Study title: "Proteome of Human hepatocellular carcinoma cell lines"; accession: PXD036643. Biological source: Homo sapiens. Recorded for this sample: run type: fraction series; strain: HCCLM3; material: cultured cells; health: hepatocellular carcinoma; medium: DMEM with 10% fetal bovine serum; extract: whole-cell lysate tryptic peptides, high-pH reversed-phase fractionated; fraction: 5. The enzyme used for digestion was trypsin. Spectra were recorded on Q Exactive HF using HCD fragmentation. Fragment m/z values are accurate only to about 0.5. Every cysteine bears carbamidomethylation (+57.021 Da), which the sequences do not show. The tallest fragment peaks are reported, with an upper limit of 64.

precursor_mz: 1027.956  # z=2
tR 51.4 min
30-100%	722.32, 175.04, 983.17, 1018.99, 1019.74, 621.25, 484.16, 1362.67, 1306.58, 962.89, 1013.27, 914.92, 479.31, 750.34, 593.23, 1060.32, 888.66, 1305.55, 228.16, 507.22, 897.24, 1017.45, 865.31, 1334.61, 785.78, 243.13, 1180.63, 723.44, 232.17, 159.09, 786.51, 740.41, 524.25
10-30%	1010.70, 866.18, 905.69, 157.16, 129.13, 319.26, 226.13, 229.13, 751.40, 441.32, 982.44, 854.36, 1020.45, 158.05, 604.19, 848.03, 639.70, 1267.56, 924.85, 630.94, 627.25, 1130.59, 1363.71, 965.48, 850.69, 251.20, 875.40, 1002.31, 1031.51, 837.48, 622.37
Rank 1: LNQENEHIYNLWCSGR, carrying a sodium ion in place of a proton (+21.982 Da) at an undetermined site
Conf.: 0.90
Protein match: PAT complex subunit CCDC47 (CCDC47, Q96A33) | Neutral mass: 2053.897 Da
Peaks accounted for: 722.32 a(6), 175.04 y(1), 1018.99 parent-H2O++, 621.25 b(5), 479.31 y(4), 750.34 b(6), 593.23 a(5), 1305.55 y(10), 228.16 b(2), 507.22 b(4), 232.17 y(2), 159.09 imm(W), 157.16 y(1)-H2O, 319.26 y(3), 751.40 b(6) isotope, 982.44 b(8)-H2O, 604.19 b(5)-NH3, 850.69 y(13)++, 875.40 y(7)-NH3, 622.37 b(5) isotope